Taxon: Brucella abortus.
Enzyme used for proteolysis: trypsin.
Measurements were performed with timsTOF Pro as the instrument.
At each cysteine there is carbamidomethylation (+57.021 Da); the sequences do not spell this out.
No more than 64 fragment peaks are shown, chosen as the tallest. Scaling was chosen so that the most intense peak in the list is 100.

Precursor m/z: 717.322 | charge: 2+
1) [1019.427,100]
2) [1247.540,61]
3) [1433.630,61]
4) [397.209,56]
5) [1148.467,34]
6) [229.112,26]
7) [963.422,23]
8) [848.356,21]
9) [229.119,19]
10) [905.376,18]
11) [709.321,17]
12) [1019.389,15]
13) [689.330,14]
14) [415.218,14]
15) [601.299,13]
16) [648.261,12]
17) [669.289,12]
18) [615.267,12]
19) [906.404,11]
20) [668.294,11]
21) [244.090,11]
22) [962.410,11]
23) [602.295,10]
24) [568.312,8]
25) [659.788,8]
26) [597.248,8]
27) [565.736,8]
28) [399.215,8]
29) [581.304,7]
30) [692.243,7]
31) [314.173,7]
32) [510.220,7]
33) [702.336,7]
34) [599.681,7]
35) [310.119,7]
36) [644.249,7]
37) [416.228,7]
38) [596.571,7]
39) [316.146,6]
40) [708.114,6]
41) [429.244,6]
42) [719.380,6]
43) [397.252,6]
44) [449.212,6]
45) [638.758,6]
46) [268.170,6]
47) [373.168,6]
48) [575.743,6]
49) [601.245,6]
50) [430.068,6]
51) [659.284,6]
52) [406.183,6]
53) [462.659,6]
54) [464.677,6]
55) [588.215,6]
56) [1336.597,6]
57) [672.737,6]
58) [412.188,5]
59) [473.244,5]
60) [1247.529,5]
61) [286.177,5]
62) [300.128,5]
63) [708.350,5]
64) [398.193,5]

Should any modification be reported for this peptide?
No, none.

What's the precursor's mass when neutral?
Mass (neutral) 1432.629 Da, computed as (m/z − 1.00728) × 2.

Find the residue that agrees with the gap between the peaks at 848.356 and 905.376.
They sit 57.020 apart, and that matches glycine (G) (residue mass 57.021).

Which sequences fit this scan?
VSVEGGGCSGFSYK (confidence 99%)

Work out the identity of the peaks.
229.119 is VE internal; 268.170 is b3-H2O; 286.177 is b3; 397.209 is y3; 415.218 is b4; 510.220 is y10++; 565.736 is y11-H2O++; 601.299 is y5; 615.267 is y12-H2O++; 659.284 is y13-NH3++; 659.788 is y13-NH3++ M+1; 848.356 is y7; 905.376 is y8; 962.410 is y9; 1019.427 is y10; 1148.467 is y11; 1247.540 is y12; 1433.630 is p

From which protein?
HesB/YadR/YfhF family protein (BruAb1_0887, Q57DN2), residues 29 to 42.

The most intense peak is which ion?
At m/z 1019.427 the ion is y10, which denotes the last 10 residues (GGGCSGFSYK), charge 1+.

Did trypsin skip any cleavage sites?
Missed cleavages: none.